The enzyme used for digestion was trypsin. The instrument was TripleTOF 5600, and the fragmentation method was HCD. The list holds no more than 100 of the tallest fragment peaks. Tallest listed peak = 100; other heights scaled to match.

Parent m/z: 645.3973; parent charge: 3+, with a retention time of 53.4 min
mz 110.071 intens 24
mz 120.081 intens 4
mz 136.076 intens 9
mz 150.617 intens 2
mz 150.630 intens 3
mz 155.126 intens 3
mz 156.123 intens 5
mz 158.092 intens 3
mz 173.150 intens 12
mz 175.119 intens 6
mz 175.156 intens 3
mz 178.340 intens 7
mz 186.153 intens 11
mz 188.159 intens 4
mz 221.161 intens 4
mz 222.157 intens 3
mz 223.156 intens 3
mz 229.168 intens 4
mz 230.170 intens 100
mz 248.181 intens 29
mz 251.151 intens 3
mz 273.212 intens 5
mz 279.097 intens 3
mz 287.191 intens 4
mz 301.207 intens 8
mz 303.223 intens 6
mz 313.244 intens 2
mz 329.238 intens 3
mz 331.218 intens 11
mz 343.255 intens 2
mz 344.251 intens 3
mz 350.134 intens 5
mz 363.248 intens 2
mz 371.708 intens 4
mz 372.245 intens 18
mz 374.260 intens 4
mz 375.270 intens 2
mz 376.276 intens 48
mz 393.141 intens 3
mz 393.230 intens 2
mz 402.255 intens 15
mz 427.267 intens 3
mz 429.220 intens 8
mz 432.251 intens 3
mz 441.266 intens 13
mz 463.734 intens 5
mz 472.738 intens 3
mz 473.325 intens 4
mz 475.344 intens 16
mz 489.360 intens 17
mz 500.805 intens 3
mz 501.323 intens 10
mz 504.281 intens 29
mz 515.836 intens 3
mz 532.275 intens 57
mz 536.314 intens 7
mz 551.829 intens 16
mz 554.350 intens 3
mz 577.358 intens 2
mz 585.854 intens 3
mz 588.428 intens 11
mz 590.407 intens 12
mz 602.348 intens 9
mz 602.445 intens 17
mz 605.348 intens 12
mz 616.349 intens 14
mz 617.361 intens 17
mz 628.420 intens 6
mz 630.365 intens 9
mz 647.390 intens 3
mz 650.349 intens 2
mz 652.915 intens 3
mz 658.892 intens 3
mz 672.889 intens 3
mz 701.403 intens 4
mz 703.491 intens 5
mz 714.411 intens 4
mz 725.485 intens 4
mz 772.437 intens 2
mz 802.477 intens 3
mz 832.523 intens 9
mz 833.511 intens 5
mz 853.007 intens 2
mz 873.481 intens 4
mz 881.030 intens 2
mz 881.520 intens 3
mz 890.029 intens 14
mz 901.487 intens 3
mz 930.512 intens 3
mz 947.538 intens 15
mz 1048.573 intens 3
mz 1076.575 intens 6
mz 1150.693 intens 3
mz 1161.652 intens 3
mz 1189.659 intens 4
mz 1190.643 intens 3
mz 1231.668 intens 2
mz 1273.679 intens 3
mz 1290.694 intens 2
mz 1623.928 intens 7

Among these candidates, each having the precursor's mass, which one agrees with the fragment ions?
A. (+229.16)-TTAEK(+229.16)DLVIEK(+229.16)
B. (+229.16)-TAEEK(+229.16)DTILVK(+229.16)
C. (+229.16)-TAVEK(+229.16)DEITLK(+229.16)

The peptide is (+229.16)-TAVEK(+229.16)DEITLK(+229.16) (C). Match counts for b and y ions: 4 for A, 6 for B and 12 for C.

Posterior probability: 0.99
Fragment matches: 230.170 -> whole tag; 287.191 -> y3-NH3++; 303.223 -> a1; 331.218 -> b1; 374.260 -> a2; 376.276 -> y1; 402.255 -> b2; 473.325 -> a3; 489.360 -> y2; 501.323 -> b3; 551.829 -> b6++; 590.407 -> y3; 616.349 -> b7++; 630.365 -> b4; 652.915 -> y7++; 672.889 -> b8++; 701.403 -> int. VEK(+229.16)D; 703.491 -> y4; 714.411 -> b9-H2O++